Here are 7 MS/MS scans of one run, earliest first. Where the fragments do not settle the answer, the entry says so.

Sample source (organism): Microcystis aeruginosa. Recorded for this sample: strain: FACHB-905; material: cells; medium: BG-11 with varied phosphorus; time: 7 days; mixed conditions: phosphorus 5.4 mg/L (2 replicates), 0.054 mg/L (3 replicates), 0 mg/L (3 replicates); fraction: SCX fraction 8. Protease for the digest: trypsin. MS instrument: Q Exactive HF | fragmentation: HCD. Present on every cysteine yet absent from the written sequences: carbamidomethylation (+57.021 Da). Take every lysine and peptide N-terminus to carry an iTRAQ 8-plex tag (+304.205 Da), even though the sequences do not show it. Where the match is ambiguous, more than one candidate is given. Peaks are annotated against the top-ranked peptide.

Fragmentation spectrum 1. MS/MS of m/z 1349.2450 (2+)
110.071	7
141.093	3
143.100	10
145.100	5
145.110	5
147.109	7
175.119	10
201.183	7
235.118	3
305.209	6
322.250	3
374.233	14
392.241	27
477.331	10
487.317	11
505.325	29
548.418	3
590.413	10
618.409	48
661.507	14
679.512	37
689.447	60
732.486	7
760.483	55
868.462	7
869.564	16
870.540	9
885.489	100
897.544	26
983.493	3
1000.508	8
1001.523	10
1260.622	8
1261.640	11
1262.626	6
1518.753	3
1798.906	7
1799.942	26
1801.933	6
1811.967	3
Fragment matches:
175.119 y1+ +R
885.489 y8+
1000.508 y9+ +N[+0.9840]
1260.622 y11+ +PY
1798.906 y17+
392.241 b1+ +S
505.325 b2+ +L
618.409 b3+ +L
689.447 b4+ +A
760.483 b5+ +A
897.544 b6+ +H
868.462 y8-NH3+
983.493 y9-NH3+
487.317 b2-H2O+
477.331 a2+
590.413 a3+
732.486 a5+
235.118 int. HP
110.071 imm H
305.209 cleaved tag
Interpretation: SLLAAHPAIASVPYN[+0.9840]GLGQQQVR at M+2
Reliability: 90%
Mods: deamidation on N15
Molecular formula: C113[13C]7H195N34[15N]O35
Explained intensity: 69%
Bonds covered: 10 of 22
Source protein: Putative modulator of DNA gyrase (MAE_33690, B0JMA6)

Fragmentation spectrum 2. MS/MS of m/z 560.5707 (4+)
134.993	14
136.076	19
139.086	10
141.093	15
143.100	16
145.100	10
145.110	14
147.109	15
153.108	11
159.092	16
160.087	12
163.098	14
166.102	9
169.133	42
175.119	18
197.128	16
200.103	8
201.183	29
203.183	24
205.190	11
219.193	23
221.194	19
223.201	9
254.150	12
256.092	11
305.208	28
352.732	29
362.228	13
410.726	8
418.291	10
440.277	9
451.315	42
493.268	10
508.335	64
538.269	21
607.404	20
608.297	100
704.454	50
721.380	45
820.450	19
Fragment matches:
451.315 y1+ +K
508.335 y2+ +G
607.404 y3+ +V
704.454 y4+ +P
352.732 y4++
362.228 b1+ +G
493.268 b2+ +M
608.297 b3+ +D
721.380 b4+ +I
820.450 b5+ +V
169.133 int. VP-CO
197.128 int. VP
200.103 int. GAA
254.150 int. PVG
305.208 cleaved tag
Interpretation: GMDIVDTGAAISVPVGK at M+1
Reliability: 99%
Mods: only the fixed ones
Molecular formula: C84[13C]14H168N24[15N]2O30S
Explained intensity: 58%
Bonds covered: 9 of 16
Source protein: ATP synthase subunit beta (atpD, B0JFM7)

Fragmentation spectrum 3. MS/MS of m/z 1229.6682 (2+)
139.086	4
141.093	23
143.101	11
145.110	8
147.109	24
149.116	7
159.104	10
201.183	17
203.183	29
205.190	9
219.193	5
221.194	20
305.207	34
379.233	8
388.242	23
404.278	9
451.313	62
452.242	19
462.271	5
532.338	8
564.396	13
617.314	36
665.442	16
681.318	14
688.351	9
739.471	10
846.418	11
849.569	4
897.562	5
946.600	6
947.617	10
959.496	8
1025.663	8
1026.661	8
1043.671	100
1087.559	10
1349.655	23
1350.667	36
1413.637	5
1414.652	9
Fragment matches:
451.313 y1+ +K
564.396 y2+ +I
665.442 y3+ +T
849.569 y5+ +AL
946.600 y6+ +P
1043.671 y7+ +P
452.242 b1+ +M[+15.9949]
681.318 b4+ +GGD
1413.637 b11+
1025.663 y7-H2O+
1026.661 y7-NH3+
617.314 b4-CH4SO+
688.351 b5-CH4SO+
846.418 b7-CH4SO+
959.496 b8-CH4SO+
1087.559 b9-CH4SO+
1349.655 b11-CH4SO+
305.207 cleaved tag
1350.667 b11-CH4SO+ isotope
1414.652 b11+ isotope
Interpretation: M[+15.9949]GGDAGTLQFDPPALTIK at M+2
Reliability: 90%
Mods: oxidation on M1
Molecular formula: C95[13C]14H178N26[15N]2O33S
Explained intensity: 64%
Bonds covered: 8 of 17
Source protein: Plastocyanin (petE, B0JHN7)

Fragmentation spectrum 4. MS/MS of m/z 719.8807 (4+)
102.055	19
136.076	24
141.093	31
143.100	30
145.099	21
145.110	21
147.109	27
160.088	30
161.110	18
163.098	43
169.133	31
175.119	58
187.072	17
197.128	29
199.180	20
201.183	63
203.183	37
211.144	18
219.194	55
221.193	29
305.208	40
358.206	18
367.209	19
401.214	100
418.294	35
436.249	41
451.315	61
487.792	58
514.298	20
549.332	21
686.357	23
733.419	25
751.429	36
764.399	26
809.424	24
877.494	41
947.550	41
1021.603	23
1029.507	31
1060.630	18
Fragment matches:
175.119 y1+ +R
401.214 y3+ +PE
514.298 y4+ +I
809.424 y7+ +GTH
1029.507 y9+ +GY
436.249 b1+ +M
549.332 b2+ +L
751.429 b4+ +TT
947.550 b6+ +PV
1060.630 b7+ +L
733.419 b4-H2O+
102.055 imm E
136.076 imm Y
Interpretation: MLTTPVLIGGEESGGVGYGTHIPER at M+2
Reliability: 90%
Mods: only the fixed ones
Molecular formula: C119[13C]7H204N33[15N]O40S
Explained intensity: 35%
Bonds covered: 10 of 24
Source protein: Phosphoglucomutase/phosphomannomutase (MAE_44300, B0JTE9)

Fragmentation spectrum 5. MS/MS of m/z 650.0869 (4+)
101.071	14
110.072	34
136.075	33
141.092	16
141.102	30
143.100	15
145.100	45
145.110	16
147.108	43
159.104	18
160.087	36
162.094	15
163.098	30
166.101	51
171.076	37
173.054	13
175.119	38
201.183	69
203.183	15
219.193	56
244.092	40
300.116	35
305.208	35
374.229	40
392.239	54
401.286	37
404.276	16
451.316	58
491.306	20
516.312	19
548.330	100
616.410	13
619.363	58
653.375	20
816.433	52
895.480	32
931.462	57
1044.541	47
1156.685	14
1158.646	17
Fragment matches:
175.119 y1+ +R
401.286 y3+ +LL
516.312 y4+ +D
653.375 y5+ +H
816.433 y6+ +Y
931.462 y7+ +D
1044.541 y8+ +L
392.239 b1+ +S
491.306 b2+ +V
548.330 b3+ +G
619.363 b4+ +A
173.054 int. N[+0.9840]G
244.092 int. N[+0.9840]GA
110.072 imm H
136.075 imm Y
Interpretation: SVGAM[+15.9949]N[+0.9840]GAISTEILDYHDLLR at M+1
Reliability: 75%
Could also be: SVGAM[+15.9949]NGAISTEILDYHDLLR at M+2, 15%
The extra dalton could be deamidation or an isotope peak.
Source protein: Carbamoyl phosphate synthase small chain (carA, B0JJM3)

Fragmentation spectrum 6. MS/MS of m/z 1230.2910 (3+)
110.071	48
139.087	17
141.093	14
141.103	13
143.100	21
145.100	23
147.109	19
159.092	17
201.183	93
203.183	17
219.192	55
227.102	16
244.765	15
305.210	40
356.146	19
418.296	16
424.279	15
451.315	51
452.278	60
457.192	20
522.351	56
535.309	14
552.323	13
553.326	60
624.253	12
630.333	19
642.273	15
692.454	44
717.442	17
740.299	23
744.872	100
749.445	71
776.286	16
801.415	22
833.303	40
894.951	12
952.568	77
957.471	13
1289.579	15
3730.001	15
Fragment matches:
451.315 y1+ +K
522.351 y2+ +A
692.454 y4+ +GI
952.568 y6+ +PY
452.278 b1+ +F
553.326 b2+ +T
749.445 b4+ +PV
630.333 b8++
535.309 b2-H2O+
424.279 a1+
227.102 int. PE
457.192 int. PEET
642.273 int. PEETNA
110.071 imm H
159.092 imm W
305.210 cleaved tag
Interpretation: FTPVPFHEDDLWSGYPEETNAPYGIAK
Reliability: 90%
Mods: only the fixed ones
Molecular formula: C158[13C]14H246N38[15N]2O50
Explained intensity: 50%
Bonds covered: 8 of 26
Source protein: GDP-L-fucose synthase (fcl, B0JKM3)

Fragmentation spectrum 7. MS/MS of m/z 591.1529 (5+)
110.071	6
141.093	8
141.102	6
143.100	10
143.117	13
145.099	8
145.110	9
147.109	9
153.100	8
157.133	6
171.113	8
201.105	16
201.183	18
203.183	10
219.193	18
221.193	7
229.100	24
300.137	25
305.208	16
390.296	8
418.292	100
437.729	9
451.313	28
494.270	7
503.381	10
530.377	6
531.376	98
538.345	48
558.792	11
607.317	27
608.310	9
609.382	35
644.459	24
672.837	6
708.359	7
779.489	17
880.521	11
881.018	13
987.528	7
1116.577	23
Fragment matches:
451.313 y1+ +K
538.345 y2+ +S
609.382 y3+ +A
779.489 y5+ +GI
418.292 b1+ +L
531.376 b2+ +I
644.459 b3+ +I
880.521 b13++
390.296 a1+
503.381 a2+
143.117 int. IG-CO
171.113 int. IG
201.105 int. PM-CO
229.100 int. PM
300.137 int. PMA
110.071 imm H
305.208 cleaved tag
881.018 b13++ isotope
Interpretation: LIIPANINHLNLEPMAIGIASK at M+1
Reliability: 75%
Could also be: LIIPANIN[+0.9840]HLNLEPMAIGIASK, 5%
The extra dalton could be deamidation or an isotope peak.